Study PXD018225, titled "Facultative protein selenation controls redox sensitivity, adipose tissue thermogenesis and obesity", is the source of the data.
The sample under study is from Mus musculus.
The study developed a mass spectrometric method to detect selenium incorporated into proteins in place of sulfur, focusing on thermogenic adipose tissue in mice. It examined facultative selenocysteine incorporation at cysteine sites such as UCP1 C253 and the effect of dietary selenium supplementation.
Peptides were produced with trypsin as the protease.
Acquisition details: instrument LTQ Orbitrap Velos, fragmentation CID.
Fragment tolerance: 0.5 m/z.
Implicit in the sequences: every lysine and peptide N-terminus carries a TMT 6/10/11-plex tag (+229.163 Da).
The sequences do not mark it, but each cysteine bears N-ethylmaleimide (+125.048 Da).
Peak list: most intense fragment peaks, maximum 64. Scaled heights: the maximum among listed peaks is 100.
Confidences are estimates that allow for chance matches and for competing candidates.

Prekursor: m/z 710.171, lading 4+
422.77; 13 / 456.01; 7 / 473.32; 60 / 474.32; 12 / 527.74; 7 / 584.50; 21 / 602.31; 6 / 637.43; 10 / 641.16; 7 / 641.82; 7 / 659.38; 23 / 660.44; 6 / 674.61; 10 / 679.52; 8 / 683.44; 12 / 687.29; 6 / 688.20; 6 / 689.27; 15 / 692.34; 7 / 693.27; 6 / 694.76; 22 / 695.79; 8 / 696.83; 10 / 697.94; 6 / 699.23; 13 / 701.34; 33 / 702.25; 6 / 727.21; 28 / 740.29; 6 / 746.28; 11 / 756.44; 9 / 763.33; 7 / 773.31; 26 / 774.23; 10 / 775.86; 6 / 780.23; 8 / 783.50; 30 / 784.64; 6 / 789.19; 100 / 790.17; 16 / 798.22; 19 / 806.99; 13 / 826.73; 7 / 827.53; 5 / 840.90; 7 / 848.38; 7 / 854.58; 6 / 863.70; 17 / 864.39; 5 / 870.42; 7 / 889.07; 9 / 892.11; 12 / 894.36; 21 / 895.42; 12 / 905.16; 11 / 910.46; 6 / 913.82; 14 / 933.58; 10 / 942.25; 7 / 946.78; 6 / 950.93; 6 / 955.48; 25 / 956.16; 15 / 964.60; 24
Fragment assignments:
ion	m/z
y(2) +PK	473.32
y(3) +E	602.31
y(4) +G	659.38
y(5) +N	773.31
y(6) +H	910.46
b(4)++	422.77
b(12)++	806.99
b(13)++ +L	863.70
b(15)++ +TT	964.60
b(19)+++	789.19
y(5)-NH3	756.44
b(14)-H2O++	905.16
y(2) 13C	474.32
y(4) 13C	660.44
y(5) 13C	774.23
First choice: SIGKPLLGGPFSLTTHNGEPK, 99%
Mods: only the fixed ones
Chemical formula: C121[13C]12H216N29[15N]3O35
Calculated monoisotopic mass: 2836.6419 Da
Share of listed intensity explained: 38%
Bonds covered: 8 of 20
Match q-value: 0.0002
Residues whose order the peaks leave open: S1-K4, P5-S12, P20-K21